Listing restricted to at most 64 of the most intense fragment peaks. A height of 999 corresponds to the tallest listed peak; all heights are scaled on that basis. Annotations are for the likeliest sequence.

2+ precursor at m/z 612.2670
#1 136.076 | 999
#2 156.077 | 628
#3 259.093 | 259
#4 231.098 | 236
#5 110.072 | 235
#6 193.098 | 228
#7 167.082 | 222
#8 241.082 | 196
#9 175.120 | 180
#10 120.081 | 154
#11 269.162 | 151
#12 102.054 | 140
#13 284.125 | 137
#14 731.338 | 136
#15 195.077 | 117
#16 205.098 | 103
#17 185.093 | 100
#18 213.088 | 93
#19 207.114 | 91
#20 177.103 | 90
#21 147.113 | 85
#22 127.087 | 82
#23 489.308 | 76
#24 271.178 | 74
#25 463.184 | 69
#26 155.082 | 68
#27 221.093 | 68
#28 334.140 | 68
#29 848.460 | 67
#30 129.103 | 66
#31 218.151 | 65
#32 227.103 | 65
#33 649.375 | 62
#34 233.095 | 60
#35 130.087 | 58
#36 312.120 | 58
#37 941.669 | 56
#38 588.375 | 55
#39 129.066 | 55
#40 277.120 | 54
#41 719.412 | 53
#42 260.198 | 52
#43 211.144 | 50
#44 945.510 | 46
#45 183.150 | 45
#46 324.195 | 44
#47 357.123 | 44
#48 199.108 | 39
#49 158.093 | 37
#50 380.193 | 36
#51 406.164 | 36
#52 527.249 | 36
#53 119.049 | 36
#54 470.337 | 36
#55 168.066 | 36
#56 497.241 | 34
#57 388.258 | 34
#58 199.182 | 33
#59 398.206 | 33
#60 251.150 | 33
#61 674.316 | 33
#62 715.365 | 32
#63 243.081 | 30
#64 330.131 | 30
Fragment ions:
ion	m/z
a1	102.054
imm H	110.072
imm F	120.081
imm Y	136.076
y1	156.077
internal GF-CO	177.103
internal GF	205.098
a2	231.098
b2-H2O	241.082
y2-H2O	251.150
b2	259.093
y2	269.162
internal FE	277.120
b3-H2O	312.120
b3	330.131
internal GFE	334.140
y3-H2O	380.193
y3	398.206
internal FEE	406.164
internal GFEE	463.184
y4	527.249
y5	674.316
y6	731.338
Assignment: EEAYGFEELH
Estimated confidence: 0.99
Explained intensity: 57% | Source protein: Uncharacterized protein (HMPREF9195_01992, A0AA87NQ03) | Observed mass: 1222.519 Da | Order not fixed by the main ion series: none
Likely also present: GYGPEMVTGLAK, 2+, precursor 611.81. Ions: y1 147.113, y2 218.151, b2 221.093, y4 388.258, y5 489.308, y6 588.375, y7 719.412, y8 848.460, y9 945.510

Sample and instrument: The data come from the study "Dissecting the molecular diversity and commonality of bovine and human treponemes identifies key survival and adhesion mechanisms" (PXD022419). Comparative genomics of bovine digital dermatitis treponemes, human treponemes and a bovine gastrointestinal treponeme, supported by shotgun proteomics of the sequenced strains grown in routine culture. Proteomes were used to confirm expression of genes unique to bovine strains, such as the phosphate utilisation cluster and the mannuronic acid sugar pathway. Conditions of this sample: organism: Treponema sp. T19; material: cell pellet. Cleaved with trypsin. Spectrometer: Q Exactive.